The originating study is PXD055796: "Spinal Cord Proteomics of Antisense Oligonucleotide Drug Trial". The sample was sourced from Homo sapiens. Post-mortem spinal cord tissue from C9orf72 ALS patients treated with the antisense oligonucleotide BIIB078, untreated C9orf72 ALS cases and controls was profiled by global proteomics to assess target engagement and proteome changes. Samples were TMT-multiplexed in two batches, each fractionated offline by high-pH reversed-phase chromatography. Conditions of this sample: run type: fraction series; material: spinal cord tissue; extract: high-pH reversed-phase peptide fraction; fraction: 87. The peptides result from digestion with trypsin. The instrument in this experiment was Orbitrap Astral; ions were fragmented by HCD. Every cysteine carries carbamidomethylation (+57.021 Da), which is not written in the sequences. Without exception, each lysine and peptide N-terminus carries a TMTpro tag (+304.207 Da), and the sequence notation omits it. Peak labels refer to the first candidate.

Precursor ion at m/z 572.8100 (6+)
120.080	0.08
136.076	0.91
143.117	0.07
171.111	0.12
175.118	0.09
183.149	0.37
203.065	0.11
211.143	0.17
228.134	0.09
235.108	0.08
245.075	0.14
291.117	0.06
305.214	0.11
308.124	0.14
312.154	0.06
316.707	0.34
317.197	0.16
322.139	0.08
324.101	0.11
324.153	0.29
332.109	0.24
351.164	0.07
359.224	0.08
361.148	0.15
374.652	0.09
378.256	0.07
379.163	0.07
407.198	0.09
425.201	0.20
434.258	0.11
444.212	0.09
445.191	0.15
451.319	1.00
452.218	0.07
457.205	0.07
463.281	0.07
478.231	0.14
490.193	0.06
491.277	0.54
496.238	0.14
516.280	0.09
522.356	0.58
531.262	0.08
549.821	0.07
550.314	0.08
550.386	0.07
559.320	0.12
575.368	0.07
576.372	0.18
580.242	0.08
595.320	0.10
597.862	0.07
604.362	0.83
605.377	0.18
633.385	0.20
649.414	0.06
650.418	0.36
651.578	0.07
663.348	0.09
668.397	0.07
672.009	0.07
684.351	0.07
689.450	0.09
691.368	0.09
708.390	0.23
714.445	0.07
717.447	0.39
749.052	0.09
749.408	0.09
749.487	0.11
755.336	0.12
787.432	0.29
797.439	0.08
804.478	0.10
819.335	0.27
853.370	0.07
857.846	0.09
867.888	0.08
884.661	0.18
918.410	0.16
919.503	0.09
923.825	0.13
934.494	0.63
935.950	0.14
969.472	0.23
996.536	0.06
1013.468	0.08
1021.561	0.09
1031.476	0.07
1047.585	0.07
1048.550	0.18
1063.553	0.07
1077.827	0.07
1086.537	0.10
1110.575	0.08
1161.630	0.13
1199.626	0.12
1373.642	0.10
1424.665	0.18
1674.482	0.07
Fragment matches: [(136.076, "Imm-Y"), (305.214, "whole tag"), (308.124, "int(GSY)"), (317.197, "y3-NH3++"), (322.139, "int(SYA)"), (324.153, "int(PPE)"), (332.109, "int(SDE)"), (379.163, "int(GSYA)"), (425.201, "int(PPET)"), (434.258, "b1"), (445.191, "int(LSDE)"), (451.319, "y1"), (463.281, "a2"), (491.277, "b2"), (496.238, "int(PPETA)"), (522.356, "y2"), (576.372, "a3"), (604.362, "b3"), (633.385, "y3-NH3"), (650.418, "y3"), (668.397, "y10-H2O++"), (689.450, "a4"), (717.447, "b4"), (749.487, "y4"), (804.478, "b5"), (919.503, "b6"), (1048.550, "b7"), (1161.630, "b8")]
Top candidate: EGILSDEIYCPPETAVLLGSYAVQAK
Confidence: 90%
Elemental formula: C142[13C]14H249N31[15N]4O48S
Mass error: -0.8 ppm
Cleavages seen: 12 of 25
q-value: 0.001
Protein: Ezrin (EZR, P15311)
Taxon: Homo sapiens